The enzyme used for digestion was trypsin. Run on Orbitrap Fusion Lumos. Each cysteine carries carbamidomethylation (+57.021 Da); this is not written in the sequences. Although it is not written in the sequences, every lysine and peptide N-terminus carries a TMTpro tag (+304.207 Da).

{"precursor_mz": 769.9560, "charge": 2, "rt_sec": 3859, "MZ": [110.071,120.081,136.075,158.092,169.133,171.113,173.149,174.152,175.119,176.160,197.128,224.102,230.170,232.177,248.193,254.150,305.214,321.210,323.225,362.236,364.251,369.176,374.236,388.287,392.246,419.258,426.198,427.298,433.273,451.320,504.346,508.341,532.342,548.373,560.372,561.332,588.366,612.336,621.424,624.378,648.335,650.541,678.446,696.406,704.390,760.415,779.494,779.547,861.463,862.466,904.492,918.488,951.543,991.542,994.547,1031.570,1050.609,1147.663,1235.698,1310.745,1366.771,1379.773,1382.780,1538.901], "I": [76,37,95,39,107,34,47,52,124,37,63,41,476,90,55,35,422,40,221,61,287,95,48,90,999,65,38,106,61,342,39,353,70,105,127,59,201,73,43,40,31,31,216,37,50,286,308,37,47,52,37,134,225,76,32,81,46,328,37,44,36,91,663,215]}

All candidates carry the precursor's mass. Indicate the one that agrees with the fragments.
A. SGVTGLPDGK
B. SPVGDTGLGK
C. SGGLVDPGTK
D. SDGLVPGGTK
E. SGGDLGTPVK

Final answer: B, SPVGDTGLGK. For the b and y ions, the match counts are 5 for A, 14 for B, 3 for C, 3 for D and 3 for E.

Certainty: firm, 99%
Assignments: 169.133 (internal PV-28); 171.113 (internal GL); 197.128 (internal PV); 254.150 (internal PVG); 305.214 (intact tag); 364.251 (a1); 369.176 (internal PVGD); 392.246 (b1); 451.320 (y1); 508.341 (y2); 560.372 (a3); 588.366 (b3); 621.424 (y3); 678.446 (y4); 760.415 (b5); 779.494 (y5); 861.463 (b6); 862.466 (b6 13C); 918.488 (b7); 951.543 (y7); 1031.570 (b8); 1050.609 (y8); 1147.663 (y9); 1538.901 (prec)